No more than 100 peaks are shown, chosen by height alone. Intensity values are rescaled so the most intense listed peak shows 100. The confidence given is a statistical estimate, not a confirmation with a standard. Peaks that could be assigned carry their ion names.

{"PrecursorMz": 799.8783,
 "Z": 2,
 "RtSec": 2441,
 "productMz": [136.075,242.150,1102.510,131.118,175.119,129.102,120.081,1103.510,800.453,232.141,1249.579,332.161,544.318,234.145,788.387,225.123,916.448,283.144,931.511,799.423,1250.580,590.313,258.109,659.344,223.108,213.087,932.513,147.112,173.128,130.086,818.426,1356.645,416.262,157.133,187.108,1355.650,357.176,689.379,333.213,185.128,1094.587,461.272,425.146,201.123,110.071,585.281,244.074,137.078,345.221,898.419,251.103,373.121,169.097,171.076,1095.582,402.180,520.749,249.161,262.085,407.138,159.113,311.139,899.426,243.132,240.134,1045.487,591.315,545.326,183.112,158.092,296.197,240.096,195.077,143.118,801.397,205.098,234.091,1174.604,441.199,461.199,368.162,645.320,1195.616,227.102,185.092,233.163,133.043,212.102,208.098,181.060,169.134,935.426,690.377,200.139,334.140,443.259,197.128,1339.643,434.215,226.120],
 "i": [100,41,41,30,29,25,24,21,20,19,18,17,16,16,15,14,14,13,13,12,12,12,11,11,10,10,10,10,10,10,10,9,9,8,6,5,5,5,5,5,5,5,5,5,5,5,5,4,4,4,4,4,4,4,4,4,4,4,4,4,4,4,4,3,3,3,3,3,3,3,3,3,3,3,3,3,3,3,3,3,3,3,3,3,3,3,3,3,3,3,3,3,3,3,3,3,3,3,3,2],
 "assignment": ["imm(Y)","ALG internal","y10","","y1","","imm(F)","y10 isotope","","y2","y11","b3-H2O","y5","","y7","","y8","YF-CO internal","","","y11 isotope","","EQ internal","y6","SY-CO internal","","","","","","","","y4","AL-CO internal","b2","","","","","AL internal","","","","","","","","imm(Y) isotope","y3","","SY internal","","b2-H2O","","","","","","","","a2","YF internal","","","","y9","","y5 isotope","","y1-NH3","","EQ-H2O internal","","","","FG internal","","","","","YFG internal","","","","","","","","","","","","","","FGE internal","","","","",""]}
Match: VSYFGEQEDQALGR (prob. 99%)
Formula: C69H103N19O25; Error: +3.0 ppm; Protein's organism: Homo sapiens; Order not shown by the fragments: V1-S2

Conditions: Sample: Homo sapiens. The sample: strain: RT-112; material: cultured cells; genotype: empty vector control; health: urothelial carcinoma; medium: DMEM GlutaMAX with 10% fetal calf serum. Proteolysis: trypsin. The instrument was Q Exactive, and the fragmentation method was HCD.